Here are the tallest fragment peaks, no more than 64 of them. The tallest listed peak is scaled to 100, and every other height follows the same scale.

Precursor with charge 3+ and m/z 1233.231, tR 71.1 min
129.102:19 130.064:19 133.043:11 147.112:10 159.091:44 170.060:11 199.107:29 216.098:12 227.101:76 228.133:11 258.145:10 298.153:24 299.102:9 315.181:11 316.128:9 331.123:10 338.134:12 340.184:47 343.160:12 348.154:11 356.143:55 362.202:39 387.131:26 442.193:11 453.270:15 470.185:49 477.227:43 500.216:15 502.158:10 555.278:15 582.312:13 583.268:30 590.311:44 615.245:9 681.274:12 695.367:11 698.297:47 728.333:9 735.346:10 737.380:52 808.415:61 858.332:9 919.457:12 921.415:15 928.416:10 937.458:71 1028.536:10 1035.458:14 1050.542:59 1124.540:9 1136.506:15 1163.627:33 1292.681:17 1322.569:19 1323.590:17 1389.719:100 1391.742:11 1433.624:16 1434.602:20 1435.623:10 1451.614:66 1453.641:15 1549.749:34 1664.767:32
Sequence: WKGFTDADNTWEPEENLDC(+57.02)PELIEAFLN(+0.98)SQK
Reliability: 0.98
PTMs: carbamidomethylation on C19 and deamidation on N28
Elemental formula: C164H237N39O57S
Intensity explained: 88%
From protein: Chromobox protein homolog 3 (CBX3, Q13185)
Neutral mass: 3696.671 Da
Residues whose order the peaks leave open: W1-K2, G3-D6, A7-D8, P13-L17, S29-Q30
Fragment matches: 147.112 (y1), 362.202 (y3), 477.227 (y4), 590.311 (y5), 737.380 (y6), 808.415 (y7), 937.458 (y8), 1050.542 (y9), 1163.627 (y10), 582.312 (y10++), 1292.681 (y11), 1389.719 (y12), 695.367 (y12++), 1549.749 (y13), 1664.767 (y14), 315.181 (b2), 735.346 (b6), 921.415 (b8), 1035.458 (b9), 1136.506 (b10), 1322.569 (b11), 1451.614 (b12), 129.102 (y1-H2O), 258.145 (y2-NH3), 919.457 (y8-H2O), 1323.590 (y22-NH3++), 298.153 (b2-NH3), 1434.602 (b12-NH3), 199.107 (int. EP-CO), 216.098 (int. NT), 227.101 (int. EP), 228.133 (int. NL), 316.128 (int. WE), 331.123 (int. DNT), 338.134 (int. EPE-H2O), 340.184 (int. PEL), 343.160 (int. NLD), 348.154 (int. EAF), 356.143 (int. EPE), 387.131 (int. C(+57.02)PE), 453.270 (int. PELI), 470.185 (int. PEEN), 500.216 (int. C(+57.02)PEL), 502.158 (int. DC(+57.02)PE), 583.268 (int. PEENL), 698.297 (int. PEENLD), 133.043 (Imm-C(cam)), 159.091 (Imm-W)

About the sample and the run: The specimen is from Homo sapiens. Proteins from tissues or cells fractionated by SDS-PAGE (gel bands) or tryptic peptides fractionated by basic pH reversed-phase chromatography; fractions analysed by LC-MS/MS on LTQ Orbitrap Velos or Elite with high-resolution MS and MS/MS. Recorded for this sample: clinical group: histologically normal; time: fetal; material: heart; extract: basic reversed-phase peptide fractionation; method: basic reversed-phase fractionation, LTQ Orbitrap Elite; fraction: 03. The peptides come from proteins digested with trypsin. Fragmentation by HCD.